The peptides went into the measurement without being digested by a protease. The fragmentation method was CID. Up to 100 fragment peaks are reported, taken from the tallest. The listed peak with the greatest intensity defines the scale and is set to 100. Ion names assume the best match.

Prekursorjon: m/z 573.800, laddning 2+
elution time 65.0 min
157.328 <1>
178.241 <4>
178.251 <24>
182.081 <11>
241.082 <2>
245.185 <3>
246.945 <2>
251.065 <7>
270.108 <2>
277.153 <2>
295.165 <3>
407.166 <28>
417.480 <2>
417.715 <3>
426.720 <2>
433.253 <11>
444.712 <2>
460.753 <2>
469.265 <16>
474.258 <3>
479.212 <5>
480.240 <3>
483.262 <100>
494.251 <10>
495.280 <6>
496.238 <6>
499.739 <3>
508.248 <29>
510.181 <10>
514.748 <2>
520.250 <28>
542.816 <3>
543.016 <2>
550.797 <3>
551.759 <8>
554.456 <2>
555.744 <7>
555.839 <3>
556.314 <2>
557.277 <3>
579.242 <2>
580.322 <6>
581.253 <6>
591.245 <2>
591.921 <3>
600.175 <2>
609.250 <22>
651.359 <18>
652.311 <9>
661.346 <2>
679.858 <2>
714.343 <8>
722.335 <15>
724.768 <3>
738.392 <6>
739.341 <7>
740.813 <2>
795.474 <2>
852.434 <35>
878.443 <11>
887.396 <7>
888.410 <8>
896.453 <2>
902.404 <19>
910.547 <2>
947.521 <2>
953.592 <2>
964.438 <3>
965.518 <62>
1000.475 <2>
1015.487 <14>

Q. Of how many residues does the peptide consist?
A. It contains 9 residues.

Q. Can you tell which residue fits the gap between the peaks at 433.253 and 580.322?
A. The residue matching the gap of 147.069 is phenylalanine (F), residue mass 147.068.

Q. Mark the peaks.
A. 182.081 = y1 +Y | 295.165 = y2 +L | 496.238 = y4 +SN | 714.343 = y6 +FA | 433.253 = b3 +RYI | 580.322 = b4 +F | 651.359 = b5 +A | 738.392 = b6 +S | 852.434 = b7 +N | 426.720 = b7²⁺ | 965.518 = b8 +L | 483.262 = b8²⁺ | 277.153 = y2-H2O | 479.212 = y4-NH3 | 417.715 = b7-H2O²⁺ | 474.258 = b8-H2O²⁺

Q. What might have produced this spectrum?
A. RYIFASNLY - confident

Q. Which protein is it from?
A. Deoxycytidine kinase (DCK, P27707), residues 134 to 142.

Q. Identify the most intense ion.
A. It is b8²⁺ at m/z 483.262: the first 8 residues (RYIFASNL), charge 2+.

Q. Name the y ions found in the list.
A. y1, y2, y4 and y6.

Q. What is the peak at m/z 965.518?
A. m/z 965.518 is labelled b8, which refers to the first 8 residues (RYIFASNL), charge 1+.